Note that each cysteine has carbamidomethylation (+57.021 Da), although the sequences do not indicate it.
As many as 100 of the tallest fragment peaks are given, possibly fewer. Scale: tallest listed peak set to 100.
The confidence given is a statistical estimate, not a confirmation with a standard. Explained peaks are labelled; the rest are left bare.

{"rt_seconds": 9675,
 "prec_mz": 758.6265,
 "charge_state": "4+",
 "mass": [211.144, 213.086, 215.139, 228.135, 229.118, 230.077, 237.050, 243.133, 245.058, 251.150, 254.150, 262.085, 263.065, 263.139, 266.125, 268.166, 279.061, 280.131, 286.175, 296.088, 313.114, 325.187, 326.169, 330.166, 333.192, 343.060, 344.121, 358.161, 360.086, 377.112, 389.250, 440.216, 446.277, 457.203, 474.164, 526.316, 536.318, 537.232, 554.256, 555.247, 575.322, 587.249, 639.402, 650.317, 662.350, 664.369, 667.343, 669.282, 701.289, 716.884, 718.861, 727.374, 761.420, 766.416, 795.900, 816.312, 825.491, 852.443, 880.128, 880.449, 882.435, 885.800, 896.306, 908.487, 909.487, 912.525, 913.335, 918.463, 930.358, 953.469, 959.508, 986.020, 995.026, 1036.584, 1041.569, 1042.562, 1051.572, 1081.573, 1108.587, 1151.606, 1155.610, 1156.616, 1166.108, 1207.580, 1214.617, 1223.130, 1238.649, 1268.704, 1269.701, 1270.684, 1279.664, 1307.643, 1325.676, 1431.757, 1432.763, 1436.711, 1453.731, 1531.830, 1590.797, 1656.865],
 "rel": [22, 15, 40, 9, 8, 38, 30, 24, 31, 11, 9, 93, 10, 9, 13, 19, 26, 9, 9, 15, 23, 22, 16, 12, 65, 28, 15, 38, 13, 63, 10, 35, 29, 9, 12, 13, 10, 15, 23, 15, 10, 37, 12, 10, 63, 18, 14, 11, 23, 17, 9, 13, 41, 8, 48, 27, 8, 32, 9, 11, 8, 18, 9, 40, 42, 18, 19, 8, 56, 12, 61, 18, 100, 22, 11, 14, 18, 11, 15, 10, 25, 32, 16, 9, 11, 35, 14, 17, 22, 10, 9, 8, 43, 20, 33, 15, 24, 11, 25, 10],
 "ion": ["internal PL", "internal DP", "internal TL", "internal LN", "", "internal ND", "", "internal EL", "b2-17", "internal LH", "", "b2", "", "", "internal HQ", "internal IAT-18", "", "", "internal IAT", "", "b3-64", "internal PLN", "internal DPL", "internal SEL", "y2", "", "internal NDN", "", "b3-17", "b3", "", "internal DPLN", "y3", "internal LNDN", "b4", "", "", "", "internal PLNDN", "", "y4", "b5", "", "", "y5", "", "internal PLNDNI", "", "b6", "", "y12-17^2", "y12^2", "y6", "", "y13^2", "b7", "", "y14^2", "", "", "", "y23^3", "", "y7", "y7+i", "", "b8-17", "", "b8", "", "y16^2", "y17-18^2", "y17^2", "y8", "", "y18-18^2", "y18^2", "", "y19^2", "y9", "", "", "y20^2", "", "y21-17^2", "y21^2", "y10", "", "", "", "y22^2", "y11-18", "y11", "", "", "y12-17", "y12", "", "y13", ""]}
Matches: {"NM(ox)DPLNDNIATLLHQSSDKFVSELWK": "secure, 99%"}
Calculated monoisotopic mass: 3030.4757 Da
Explained intensity: 72%
Backbone bonds with an ion: 22 of 25
Protein match: Myosin-9 (Myh9, Q8VDD5)
Residues: 588-613
Observed mass: 3030.477 Da

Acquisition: Organism of origin: Mus musculus. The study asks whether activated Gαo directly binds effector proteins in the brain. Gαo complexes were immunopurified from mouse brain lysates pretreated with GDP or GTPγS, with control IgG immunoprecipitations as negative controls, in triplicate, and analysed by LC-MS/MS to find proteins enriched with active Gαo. Conditions of this sample: material: whole brain lysate immunoprecipitate; treatment: anti-Gαo IP, GDP; dose: 100 µM nucleotide; extract: gel plug in-gel tryptic digest. Digest: trypsin. Spectra were acquired on Q Exactive Plus.